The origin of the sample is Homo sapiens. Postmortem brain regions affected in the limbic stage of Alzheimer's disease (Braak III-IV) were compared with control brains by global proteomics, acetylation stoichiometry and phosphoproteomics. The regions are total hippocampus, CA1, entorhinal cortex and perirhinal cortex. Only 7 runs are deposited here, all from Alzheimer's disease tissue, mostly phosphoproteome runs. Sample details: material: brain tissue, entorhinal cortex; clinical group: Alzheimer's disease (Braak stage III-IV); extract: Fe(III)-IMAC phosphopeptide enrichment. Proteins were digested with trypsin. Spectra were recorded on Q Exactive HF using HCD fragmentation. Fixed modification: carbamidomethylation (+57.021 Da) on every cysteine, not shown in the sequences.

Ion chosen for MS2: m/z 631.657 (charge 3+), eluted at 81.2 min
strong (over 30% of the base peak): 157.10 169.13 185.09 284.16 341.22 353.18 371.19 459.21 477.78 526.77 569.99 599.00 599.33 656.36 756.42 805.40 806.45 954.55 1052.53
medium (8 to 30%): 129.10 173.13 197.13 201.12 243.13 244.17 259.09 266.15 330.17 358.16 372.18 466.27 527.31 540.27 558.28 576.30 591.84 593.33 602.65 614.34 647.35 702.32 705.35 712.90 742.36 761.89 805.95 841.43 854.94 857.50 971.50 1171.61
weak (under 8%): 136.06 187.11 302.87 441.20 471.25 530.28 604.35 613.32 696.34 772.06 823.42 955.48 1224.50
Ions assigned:
- y_2 +PK, 244.17
- y_3 +P, 341.22
- y_6 +PPS[Phospho], 702.32
- y_8 +PR, 955.48
- y_9 +P, 1052.53
- y_9 2+, 526.77
- y_10 2+ +V, 576.30
- y_12 2+ +EE, 705.35
- y_13 2+ +I, 761.89
- y_14 2+ +S, 805.40
- y_15 2+ +V, 854.94
- y_16 3+ +P, 602.65
- b_2 +SP, 185.09
- b_3 +V, 284.16
- b_4 +S, 371.19
- b_6 +IE, 613.32
- b_7 +E, 742.36
- b_8 +V, 841.43
- y_1-H2O, 129.10
- y_6-H3PO4, 604.35
- y_8-H3PO4, 857.50
- y_9-H3PO4, 954.55
- y_9-H3PO4 2+, 477.78
- y_10-H3PO4 2+, 527.31
- y_11-H3PO4 2+, 591.84
- y_12-H3PO4 2+, 656.36
- y_12-H2O 2+, 696.34
- y_13-H3PO4 2+, 712.90
- y_14-H3PO4 2+, 756.42
- y_15-H3PO4 2+, 805.95
- b_3-H2O, 266.15
- b_4-H2O, 353.18
- b_5-H2O, 466.27
- b_8-H2O, 823.42
- a_2, 157.10
- precursor-H3PO4 3+, 599.00
- int. PV-CO, 169.13
- int. SI-CO, 173.13
- int. VS, 187.11
- int. PV, 197.13
- int. SI, 201.12
- int. IE, 243.13
- int. EE, 259.09
- int. SIE, 330.17
- int. EEV, 358.16
- int. IEE, 372.18
- int. SIEE, 459.21
- int. IEEV, 471.25
- precursor-H3PO4 3+ isotope, 599.33
- y_15-H3PO4 2+ isotope, 806.45
Possible peptides:
1) SPVSIEEVPPRPPS[Phospho]PPK [0.99]
Modified residues: phosphorylation on S14 | Formula: C82H134N21O28P | Calculated mass: 1891.9445 Da | Intensity explained: 89% | Bonds covered: 12 of 16 | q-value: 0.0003 | Protein: Solute carrier family 15 member 2 (SLC15A2, Q16348) | Location: 15-31 | Protein's organism: Homo sapiens | Measured neutral mass: 1891.949 Da | Specificity: one end was not made by the enzyme